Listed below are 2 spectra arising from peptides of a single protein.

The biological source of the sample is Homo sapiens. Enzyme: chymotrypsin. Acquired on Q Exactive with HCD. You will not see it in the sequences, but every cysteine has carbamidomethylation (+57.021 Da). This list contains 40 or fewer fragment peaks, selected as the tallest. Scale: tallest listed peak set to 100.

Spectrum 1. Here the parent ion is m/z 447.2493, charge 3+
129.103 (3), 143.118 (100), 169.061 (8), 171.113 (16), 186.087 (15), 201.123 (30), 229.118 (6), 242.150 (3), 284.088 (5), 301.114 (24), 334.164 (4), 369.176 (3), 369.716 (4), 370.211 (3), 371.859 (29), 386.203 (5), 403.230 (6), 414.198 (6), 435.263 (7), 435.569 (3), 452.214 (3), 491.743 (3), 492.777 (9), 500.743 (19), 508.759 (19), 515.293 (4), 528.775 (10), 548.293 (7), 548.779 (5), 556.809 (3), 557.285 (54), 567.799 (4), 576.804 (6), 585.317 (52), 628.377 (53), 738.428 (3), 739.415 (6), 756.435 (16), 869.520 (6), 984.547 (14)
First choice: GIGQDIQPKRDL
Probability correct: 99%
Peak identities: y3 +RDL = 403.230, y5 +PK = 628.377, y6 +Q = 756.435, y7 +I = 869.520, y7^2 = 435.263, y8 +D = 984.547, y8^2 = 492.777, y9^2 +Q = 556.809, y10^2 +G = 585.317, b2 +GI = 171.113, y2-H2O = 229.118, y3-NH3 = 386.203, y6-H2O = 738.428, y6-NH3 = 739.415, y6-H2O^2 = 369.716, y6-NH3^2 = 370.211, y9-NH3^2 = 548.293, y10-NH3^2 = 576.804, a2 = 143.118, int GQ = 186.087, int IQ = 242.150, int GQD = 301.114, int IGQD = 414.198

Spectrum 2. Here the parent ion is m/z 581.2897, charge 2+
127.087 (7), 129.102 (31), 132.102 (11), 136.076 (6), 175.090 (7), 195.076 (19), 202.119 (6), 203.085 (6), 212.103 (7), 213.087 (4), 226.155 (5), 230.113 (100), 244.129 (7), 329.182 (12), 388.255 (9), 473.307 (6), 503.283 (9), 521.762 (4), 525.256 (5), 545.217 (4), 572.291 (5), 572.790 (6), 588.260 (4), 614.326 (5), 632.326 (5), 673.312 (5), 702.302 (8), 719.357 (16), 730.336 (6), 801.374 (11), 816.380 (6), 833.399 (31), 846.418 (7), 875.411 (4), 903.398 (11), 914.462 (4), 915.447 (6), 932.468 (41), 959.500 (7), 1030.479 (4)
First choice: TQVNSEDKGAL
Probability correct: 99%
Peak identities: y1 +L = 132.102, y4 +KGA = 388.255, y5 +D = 503.283, y6 +E = 632.326, y7 +S = 719.357, y8 +N = 833.399, y9 +V = 932.468, b2 +TQ = 230.113, b3 +V = 329.182, b10 = 1030.479, y8-NH3 = 816.380, y9-H2O = 914.462, y9-NH3 = 915.447, y10-H2O^2 = 521.762, b2-H2O = 212.103, b2-NH3 = 213.087, a2 = 202.119, parent-H2O^2 = 572.291, int DK = 244.129, parent-H2O^2 M+1 = 572.790

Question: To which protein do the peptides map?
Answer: Large ribosomal subunit protein eL8 (RPL7A, P62424).

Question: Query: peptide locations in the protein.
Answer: GIGQDIQPKRDL (40-51), TQVNSEDKGAL (205-215).

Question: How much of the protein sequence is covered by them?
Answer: 23 out of 266 residues (9%).